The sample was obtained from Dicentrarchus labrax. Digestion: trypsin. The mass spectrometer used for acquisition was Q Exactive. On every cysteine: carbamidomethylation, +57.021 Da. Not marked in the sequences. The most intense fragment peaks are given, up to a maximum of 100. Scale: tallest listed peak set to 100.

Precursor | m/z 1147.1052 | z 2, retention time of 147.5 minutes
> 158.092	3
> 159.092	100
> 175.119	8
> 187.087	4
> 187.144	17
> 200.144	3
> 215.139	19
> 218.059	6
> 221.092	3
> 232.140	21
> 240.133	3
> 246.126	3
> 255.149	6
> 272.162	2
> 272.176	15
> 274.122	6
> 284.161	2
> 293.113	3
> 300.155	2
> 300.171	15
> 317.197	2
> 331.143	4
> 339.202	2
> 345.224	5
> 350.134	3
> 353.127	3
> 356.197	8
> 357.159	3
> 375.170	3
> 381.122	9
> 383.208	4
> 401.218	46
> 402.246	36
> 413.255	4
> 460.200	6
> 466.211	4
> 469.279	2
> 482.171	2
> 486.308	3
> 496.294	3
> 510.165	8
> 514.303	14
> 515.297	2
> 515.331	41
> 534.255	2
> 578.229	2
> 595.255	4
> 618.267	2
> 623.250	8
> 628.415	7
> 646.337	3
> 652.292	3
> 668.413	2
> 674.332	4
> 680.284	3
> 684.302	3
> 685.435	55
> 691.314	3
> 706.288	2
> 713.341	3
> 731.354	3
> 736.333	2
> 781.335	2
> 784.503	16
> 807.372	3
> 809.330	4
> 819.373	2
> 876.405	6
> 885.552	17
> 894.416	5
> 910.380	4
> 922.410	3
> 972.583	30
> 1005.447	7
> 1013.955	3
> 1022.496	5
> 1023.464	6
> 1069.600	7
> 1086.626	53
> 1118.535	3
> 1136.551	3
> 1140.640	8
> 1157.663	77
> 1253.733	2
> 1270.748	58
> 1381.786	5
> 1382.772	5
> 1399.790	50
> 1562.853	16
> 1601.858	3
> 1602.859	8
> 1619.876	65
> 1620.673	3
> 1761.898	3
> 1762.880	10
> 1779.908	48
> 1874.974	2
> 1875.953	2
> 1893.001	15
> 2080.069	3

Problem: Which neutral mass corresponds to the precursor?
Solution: Multiplying (m/z − 1.00728) by 2 gives a neutral mass of 2292.196 Da.

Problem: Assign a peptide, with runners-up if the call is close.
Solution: TLWLCGYELANSTVGILGLGR (confidence 99%)

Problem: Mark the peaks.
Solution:
ion	m/z
y1+	175.119
y2+	232.140
y3+	345.224
y4+	402.246
y5+	515.331
y6+	628.415
y7+	685.435
y8+	784.503
y9+	885.552
y10+	972.583
y11+	1086.626
y12+	1157.663
y13+	1270.748
y14+	1399.790
y15+	1562.853
y16+	1619.876
y17+	1779.908
y18+	1893.001
b2+	215.139
b3+	401.218
b4+	514.303
b5+	674.332
b6+	731.354
b7+	894.416
b8+	1023.464
b9+	1136.551
y1-NH3+	158.092
y7-NH3+	668.413
y11-NH3+	1069.600
y12-NH3+	1140.640
y14-H2O+	1381.786
y14-NH3+	1382.772
y16-H2O+	1601.858
y16-NH3+	1602.859
y17-H2O+	1761.898
y17-NH3+	1762.880
y18-H2O+	1874.974
y18-NH3+	1875.953
b3-H2O+	383.208
b4-H2O+	496.294
b6-H2O+	713.341
b7-H2O+	876.405
b8-H2O+	1005.447
b9-H2O+	1118.535
a2+	187.144
a4+	486.308
a5+	646.337
internal-CG	218.059
internal-GY	221.092
internal-LC-CO	246.126
internal-LW-CO	272.176
internal-LC	274.122
internal-YE	293.113
internal-LW	300.171
internal-LCG	331.143
internal-GYE	350.134
internal-CGY	381.122
internal-LWL	413.255
internal-WLC	460.200
internal-CGYE	510.165
immonium W	159.092

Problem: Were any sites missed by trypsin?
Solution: No missed sites.

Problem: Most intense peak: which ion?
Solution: For m/z 159.092, the assignment is immonium W: the immonium ion of tryptophan.

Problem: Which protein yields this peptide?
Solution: Glyoxylate reductase/hydroxypyruvate reductase (grhprb, A0A8C4IWT2), residues 174 to 194.

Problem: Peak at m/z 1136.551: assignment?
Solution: For m/z 1136.551, the assignment is b9+: the first 9 residues (TLWLCGYEL), charge 1+.